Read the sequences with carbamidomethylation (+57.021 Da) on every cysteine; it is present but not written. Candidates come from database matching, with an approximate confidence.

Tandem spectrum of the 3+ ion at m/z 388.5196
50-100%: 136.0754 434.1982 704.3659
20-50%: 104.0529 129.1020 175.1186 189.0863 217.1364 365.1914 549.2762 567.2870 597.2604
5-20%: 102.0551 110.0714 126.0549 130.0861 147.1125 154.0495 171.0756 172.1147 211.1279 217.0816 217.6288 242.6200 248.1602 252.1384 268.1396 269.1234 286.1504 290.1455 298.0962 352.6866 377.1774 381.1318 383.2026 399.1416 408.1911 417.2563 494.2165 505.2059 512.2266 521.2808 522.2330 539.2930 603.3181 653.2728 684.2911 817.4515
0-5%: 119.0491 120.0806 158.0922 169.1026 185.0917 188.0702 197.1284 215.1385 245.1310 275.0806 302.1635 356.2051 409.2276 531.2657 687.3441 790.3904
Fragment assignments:
a1 102.0551
imm(Y) 136.0754
y1-NH3 158.0922
y1 175.1186
int. PS 185.0917
b2-H2O 268.1396
b2-NH3 269.1234
b2 286.1504
y2 290.1455
b3-H2O 365.1914
y3 377.1774
b3 383.2026
y4 434.1982
a5 539.2930
b5-H2O 549.2762
b5 567.2870
y5 597.2604
y6 684.2911
Match: ERPPSYGSDR
Confidence: 0.99
Modifications: none
Mass error: +0.2 ppm
Source protein: RNA-binding motif protein, X chromosome-like (LOC116299044, A0A6P8I4P2)
Order not shown by the fragments: E1-R2

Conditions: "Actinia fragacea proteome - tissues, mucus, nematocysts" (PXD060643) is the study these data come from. The biological material was derived from Actinia fragacea. Recorded for this sample: material: nematocysts; extract: SDT buffer protein extract, trypsin digest. Enzymatic digestion was performed using trypsin. The mass spectrometer was Q Exactive HF.